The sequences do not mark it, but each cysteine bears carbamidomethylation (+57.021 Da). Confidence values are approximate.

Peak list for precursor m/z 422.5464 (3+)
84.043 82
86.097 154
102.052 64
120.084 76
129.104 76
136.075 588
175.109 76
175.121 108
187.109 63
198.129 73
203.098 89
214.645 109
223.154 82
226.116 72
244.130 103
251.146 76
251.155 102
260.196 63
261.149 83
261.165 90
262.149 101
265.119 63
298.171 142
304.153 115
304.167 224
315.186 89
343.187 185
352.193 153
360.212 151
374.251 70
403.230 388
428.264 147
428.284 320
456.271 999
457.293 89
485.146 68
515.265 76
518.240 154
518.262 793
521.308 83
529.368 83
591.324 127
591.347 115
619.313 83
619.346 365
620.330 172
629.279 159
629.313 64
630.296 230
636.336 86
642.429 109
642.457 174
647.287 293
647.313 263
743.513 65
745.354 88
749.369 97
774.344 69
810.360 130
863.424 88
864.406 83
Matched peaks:
* 175.12 = y1 +R
* 304.17 = y2 +E
* 403.23 = y3 +V
* 518.26 = y4 +D
* 647.29 = y5 +E
* 810.36 = y6 +Y
* 343.19 = b2 +RW
* 456.27 = b3 +I
* 619.35 = b4 +Y
* 629.28 = y5-H2O
* 428.28 = a3
* 84.04 = imm E-H2O
* 86.10 = imm L/I
* 136.08 = imm Y
Shortlist:
* RWIYEDVER	secure
Formula: C57H84N16O17
Intensity explained: 50%
Cleavages seen: 7 of 8
Protein: Calumenin (CALU, O43852)
Position in protein: 103-111
Protein's organism: Homo sapiens

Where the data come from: Derived from Homo sapiens. Recorded for this sample: strain: 201B7 induced pluripotent stem cell line (passage 32); material: cell lysate tryptic digest. The sample was digested using trypsin. Spectrometer: TripleTOF 5600.